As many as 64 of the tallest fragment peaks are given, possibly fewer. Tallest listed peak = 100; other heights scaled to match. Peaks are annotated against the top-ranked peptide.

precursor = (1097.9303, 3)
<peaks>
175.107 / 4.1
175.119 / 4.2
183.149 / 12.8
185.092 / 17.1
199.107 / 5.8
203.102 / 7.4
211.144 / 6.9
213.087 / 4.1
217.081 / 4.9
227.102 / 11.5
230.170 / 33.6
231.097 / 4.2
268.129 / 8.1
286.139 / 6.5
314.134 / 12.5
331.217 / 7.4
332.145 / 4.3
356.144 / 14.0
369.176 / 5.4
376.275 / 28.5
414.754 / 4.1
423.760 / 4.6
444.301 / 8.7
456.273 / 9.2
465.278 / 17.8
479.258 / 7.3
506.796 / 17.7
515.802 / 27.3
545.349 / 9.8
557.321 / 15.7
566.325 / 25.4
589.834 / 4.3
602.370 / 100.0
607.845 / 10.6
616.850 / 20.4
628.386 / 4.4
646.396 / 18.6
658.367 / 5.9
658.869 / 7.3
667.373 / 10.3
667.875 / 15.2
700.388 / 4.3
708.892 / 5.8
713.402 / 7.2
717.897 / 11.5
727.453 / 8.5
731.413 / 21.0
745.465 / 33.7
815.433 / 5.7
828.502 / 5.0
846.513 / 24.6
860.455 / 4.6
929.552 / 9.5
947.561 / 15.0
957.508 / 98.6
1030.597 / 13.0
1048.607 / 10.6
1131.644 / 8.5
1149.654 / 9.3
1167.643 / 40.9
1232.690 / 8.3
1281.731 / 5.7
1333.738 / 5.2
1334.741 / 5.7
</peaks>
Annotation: 175.11 (internal TT-CO), 183.15 (internal LP-CO), 185.09 (internal TT-H2O), 199.11 (internal PE-CO), 203.10 (internal TT), 211.14 (internal LP), 213.09 (internal TE-H2O), 217.08 (internal SE), 227.10 (internal PE), 230.17 (intact tag), 231.10 (internal TE), 314.13 (internal TTE-H2O), 331.22 (b1), 332.15 (internal TTE), 356.14 (internal PEE), 376.28 (y1), 444.30 (b2), 479.26 (y6 2+), 545.35 (b3), 602.37 (y3), 628.39 (b4-H2O), 646.40 (b4), 713.40 (y4-H2O), 727.45 (b5-H2O), 731.41 (y4), 745.47 (b5), 828.50 (b6-H2O), 846.51 (b6), 860.46 (y5), 929.55 (b7-H2O), 947.56 (b7), 957.51 (y6), 1030.60 (b8-H2O), 1048.61 (b8), 1131.64 (b9-H2O), 1149.65 (b9), 1167.64 (y8), 1232.69 (b10-H2O), 1333.74 (b11-H2O), 1334.74 (b11-H2O 13C)
Proposed sequence: [TMT6plex]-TITTVTTTTTTTETISELPIPEEPEK[TMT6plex] - 99%
Modifications: a TMT 6/10/11-plex tag on the N-terminus and a TMT 6/10/11-plex tag on K26
Molecular formula: C138[13C]8H245N29[15N]2O53
Calculated mass: 3290.7638 Da
Explained intensity: 72%
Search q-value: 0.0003
Order taken from the database: T10-L18, P19-I20, P24-E25

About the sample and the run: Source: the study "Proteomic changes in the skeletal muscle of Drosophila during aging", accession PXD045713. The sample comes from Drosophila melanogaster. The sample: run type: fraction series; strain: w1118; material: thorax (skeletal muscle), male; mixed conditions: age 1 week and 8 weeks; fraction: 10. The enzyme used for digestion was trypsin. Spectra were acquired by HCD fragmentation; the instrument was Orbitrap Fusion.